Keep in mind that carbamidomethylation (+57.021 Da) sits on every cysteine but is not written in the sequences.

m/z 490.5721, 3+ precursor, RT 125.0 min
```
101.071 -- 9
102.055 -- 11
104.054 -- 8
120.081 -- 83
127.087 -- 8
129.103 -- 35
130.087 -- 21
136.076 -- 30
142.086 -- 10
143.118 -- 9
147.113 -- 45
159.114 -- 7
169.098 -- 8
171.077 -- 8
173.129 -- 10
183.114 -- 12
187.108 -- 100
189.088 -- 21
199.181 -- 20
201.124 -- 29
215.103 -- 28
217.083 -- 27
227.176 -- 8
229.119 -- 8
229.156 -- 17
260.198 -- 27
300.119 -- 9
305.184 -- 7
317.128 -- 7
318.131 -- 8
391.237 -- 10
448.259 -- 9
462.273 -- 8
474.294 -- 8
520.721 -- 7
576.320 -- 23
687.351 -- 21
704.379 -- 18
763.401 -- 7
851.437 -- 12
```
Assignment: DVSETSFQNAMLK
Conf.: 99%
Modified residues: none | Molecular formula: C62H100N16O23S | Theoretical neutral mass: 1468.6868 Da | Cleavages seen: 8 of 12 | Source protein: E3 ubiquitin-protein ligase listerin (LTN1, O94822) | Measured neutral mass: 1468.694 Da | Residues the ladder does not order: D1-V2, S3-S6
Ion assignments: 147.113: y1, 260.198: y2, 391.237: y3, 462.273: y4, 576.320: y5, 704.379: y6, 851.437: y7, 215.103: b2, 129.103: y1-18, 130.087: y1-17, 687.351: y6-17, 187.108: a2, 171.077: internal TS-18, 189.088: internal TS, 217.083: internal SE, 300.119: internal SET-18, 317.128: internal NAM, 318.131: internal SET, 101.071: imm Q, 102.055: imm E, 104.054: imm M, 120.081: imm F

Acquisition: The biological source of the sample is Homo sapiens. Protease: trypsin. Ion dissociation was performed by HCD.